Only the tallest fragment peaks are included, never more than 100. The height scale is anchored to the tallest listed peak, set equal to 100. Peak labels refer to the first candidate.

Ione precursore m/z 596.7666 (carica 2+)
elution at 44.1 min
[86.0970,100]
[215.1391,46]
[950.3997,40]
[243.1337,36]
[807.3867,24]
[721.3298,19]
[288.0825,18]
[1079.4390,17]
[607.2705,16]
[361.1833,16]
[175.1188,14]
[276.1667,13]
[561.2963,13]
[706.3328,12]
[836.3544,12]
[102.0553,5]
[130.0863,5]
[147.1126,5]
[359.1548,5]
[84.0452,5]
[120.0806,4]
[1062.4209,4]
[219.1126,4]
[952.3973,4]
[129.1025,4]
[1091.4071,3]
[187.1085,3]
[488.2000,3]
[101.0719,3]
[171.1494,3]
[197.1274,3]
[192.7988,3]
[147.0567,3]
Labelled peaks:
y(1) +R	175.1188
y(3) +GE	361.1833
y(5) +SI	561.2963
y(6) +C[Carbamidomethyl]	721.3298
y(7) +D	836.3544
y(8) +N	950.3997
y(9) +E	1079.4390
b(2) +IE	243.1337
y(9)-NH3	1062.4209
a(2)	215.1391
imm. E-H2O	84.0452
imm. L/I	86.0970
imm. E	102.0553
Likeliest peptide: IENDC[Carbamidomethyl]SIGER (99%)
Modified residues: carbamidomethylation on C5
Elemental formula: C46H77N15O20S
Error: -0.3 ppm
Bond coverage: 7 of 9
Precursor neutral mass: 1191.519 Da

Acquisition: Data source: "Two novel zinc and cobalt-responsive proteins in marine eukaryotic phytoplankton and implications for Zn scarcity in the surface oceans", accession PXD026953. The sample: organism: Thalassiosira pseudonana; strain: CCMP1335; material: whole cells; treatment: zinc added (no cobalt); time: log phase; medium: EDTA-buffered trace metal seawater medium. Digestion protease: trypsin. Instrument: Q Exactive.